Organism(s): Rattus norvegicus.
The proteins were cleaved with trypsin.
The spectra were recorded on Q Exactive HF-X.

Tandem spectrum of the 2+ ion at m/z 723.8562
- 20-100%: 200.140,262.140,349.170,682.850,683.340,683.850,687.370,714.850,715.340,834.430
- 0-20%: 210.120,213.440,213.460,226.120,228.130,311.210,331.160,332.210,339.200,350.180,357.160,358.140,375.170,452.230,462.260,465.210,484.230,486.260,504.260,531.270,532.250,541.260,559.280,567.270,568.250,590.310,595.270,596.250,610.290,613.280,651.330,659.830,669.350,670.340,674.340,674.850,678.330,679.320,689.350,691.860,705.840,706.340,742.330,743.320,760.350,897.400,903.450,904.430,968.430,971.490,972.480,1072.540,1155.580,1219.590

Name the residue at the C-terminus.
Lysine, symbol K.

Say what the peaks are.
y2 +DK = 262.140; y3 +S = 349.170; y4 +I = 462.260; y6 +GA = 590.310; y7 +P = 687.370; y8 +F = 834.430; y9 +H = 971.490; y9 2+ = 486.260; y10 +T = 1072.540; y11 +M(+15.99) = 1219.590; y11 2+ = 610.290; y12 2+ +V = 659.830; b2 +QV = 228.130; b3 +M(+15.99) = 375.170; b5 +TH = 613.280; b6 +F = 760.350; y3-H2O = 331.160; y7-H2O = 669.350; y7-NH3 = 670.340; y11-CH4SO = 1155.580; b2-H2O = 210.120; b3-H2O = 357.160; b3-NH3 = 358.140; b5-H2O = 595.270; b5-NH3 = 596.250; b6-H2O = 742.330; b6-NH3 = 743.320; b8-NH3 = 897.400; b9-NH3 = 968.430; b9-H2O 2+ = 484.230; b10-NH3 2+ = 541.260; a2 = 200.140; p-CH4SO 2+ = 691.860; p-H2O 2+ = 714.850; p-NH3 2+ = 715.340; internal-PGA = 226.120; internal-PGAI = 339.200

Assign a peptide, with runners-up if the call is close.
QVM(+15.99)THFPGAISDK (firm)

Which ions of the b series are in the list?
b2, b3, b5 and b6.

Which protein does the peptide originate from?
D-beta-hydroxybutyrate dehydrogenase, mitochondrial (Bdh1, P29147), residues 327 to 339.

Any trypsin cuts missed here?
No.